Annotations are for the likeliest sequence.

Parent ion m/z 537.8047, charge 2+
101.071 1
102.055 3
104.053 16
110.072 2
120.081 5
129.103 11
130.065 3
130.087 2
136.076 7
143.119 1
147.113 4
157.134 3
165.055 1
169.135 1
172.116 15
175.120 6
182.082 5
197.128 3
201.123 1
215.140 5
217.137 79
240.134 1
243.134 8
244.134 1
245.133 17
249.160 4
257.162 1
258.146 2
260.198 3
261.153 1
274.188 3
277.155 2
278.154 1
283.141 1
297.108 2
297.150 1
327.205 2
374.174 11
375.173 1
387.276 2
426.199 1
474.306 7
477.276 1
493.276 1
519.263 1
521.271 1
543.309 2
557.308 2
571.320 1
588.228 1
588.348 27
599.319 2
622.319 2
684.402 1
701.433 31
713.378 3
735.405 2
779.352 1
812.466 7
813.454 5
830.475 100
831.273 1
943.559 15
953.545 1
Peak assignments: 175.120 = y1, 274.188 = y2, 387.276 = y3, 474.306 = y4, 588.348 = y5, 701.433 = y6, 830.475 = y7, 943.559 = y8, 245.133 = b2, 374.174 = b3, 257.162 = y2-NH3, 571.320 = y5-NH3, 684.402 = y6-NH3, 812.466 = y7-H2O, 813.454 = y7-NH3, 217.137 = a2, 201.123 = SI internal, 215.140 = IE-CO internal, 243.134 = IE internal, 102.055 = imm E, 104.053 = imm M
Peptide matches: {"MIEINSIVR": "confident"}
Molecular formula: C46H83N13O14S | Monoisotopic mass: 1073.5903 Da | Intensity explained: 76% | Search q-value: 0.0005

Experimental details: The study's record names Nitratidesulfovibrio vulgaris str. Hildenborough and Methanococcus maripaludis S2. Sample conditions: treatment: monoculture; material: whole cells; medium: CCMA medium, anaerobic, 37 °C; time: stationary phase. The protein sample was treated with trypsin for digestion. Which instrument and fragmentation? Orbitrap Exploris 480 and HCD.